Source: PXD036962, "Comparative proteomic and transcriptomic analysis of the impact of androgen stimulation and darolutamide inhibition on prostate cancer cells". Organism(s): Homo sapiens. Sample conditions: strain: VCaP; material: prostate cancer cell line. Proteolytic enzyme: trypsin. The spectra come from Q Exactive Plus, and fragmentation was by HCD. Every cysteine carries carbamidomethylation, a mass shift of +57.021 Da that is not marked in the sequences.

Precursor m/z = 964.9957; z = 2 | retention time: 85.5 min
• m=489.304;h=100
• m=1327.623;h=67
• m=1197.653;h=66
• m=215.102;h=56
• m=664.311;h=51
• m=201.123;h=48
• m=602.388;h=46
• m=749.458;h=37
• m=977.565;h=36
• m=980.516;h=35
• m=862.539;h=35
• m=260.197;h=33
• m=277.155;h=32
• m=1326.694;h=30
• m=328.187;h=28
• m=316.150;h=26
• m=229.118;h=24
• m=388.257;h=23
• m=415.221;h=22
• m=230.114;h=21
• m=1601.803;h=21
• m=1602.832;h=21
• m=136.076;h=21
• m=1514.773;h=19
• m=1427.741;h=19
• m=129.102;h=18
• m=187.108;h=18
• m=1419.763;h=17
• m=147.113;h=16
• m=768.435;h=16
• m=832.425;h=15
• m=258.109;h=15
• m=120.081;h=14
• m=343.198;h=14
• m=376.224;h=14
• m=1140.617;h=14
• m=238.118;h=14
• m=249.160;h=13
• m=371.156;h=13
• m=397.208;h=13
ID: VDISSTEGYDLFITQLK
Confidence: 99%
Modifications: none
Elemental formula: C87H137N19O30
Calculated monoisotopic mass: 1927.9779 Da
Mass error: -0.5 ppm
Share of listed intensity explained: 70%
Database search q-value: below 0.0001
Species: Homo sapiens
Order not fixed by the main ion series: V1-D2, G8-Y9
Peak annotations: imm. F at 120.081, y1-H2O at 129.102, imm. Y at 136.076, y1 at 147.113, a2 at 187.108, int IS at 201.123, b2 at 215.102, int DI at 229.118, int TQ at 230.114, y2 at 260.197, int DIS at 316.150, b3 at 328.187, int ITQ at 343.198, y3 at 388.257, b4-H2O at 397.208, b4 at 415.221, y4 at 489.304, y5 at 602.388, y6 at 749.458, y7 at 862.539, y8 at 977.565, y10 at 1197.653, y11 at 1326.694, y12 at 1427.741, y13 at 1514.773, y14 at 1601.803